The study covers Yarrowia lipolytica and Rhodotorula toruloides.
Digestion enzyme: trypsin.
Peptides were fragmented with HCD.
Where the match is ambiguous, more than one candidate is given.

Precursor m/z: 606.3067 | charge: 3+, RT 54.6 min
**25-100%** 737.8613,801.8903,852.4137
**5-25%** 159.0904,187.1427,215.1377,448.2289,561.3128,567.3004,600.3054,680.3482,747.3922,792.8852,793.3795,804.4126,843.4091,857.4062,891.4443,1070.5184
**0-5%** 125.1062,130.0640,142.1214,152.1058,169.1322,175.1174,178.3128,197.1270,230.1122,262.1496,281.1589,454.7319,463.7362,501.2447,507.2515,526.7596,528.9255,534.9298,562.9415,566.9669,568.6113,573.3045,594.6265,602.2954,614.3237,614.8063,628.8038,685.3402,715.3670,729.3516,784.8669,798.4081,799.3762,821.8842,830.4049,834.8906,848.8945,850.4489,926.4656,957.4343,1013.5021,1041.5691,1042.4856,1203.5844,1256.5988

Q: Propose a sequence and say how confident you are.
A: LTQDRPSQSGWLWSR (99%)

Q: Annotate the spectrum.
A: 801.89: y13++, 852.41: y14++, 737.86: y12++, 448.23: y3, 793.38: y13-NH3++, 561.31: y4, 187.14: a2, 600.31: prec-H2O+++, 215.14: b2, 891.44: y7, 680.35: y11++, 804.41: y6, 159.09: imm. W, 792.89: y13-H2O++, 843.41: y14-H2O++, 1070.52: b10, 747.39: y5, 262.15: y2, 628.80: b11++, 1256.60: b11, 1203.58: y10, 926.47: b8, 197.13: b2-H2O, 568.61: y14+++, 463.74: b8++, 281.16: y4++, 729.35: y12-NH3++, 614.32: b5, 175.12: y1, 685.34: b12++, 602.30: y10++, 507.25: b9++, 501.24: y8-H2O++, 454.73: b8-H2O++, 526.76: b10-H2O++, 798.41: b7, 230.11: int. TQ, 534.93: y13+++, 1013.50: b9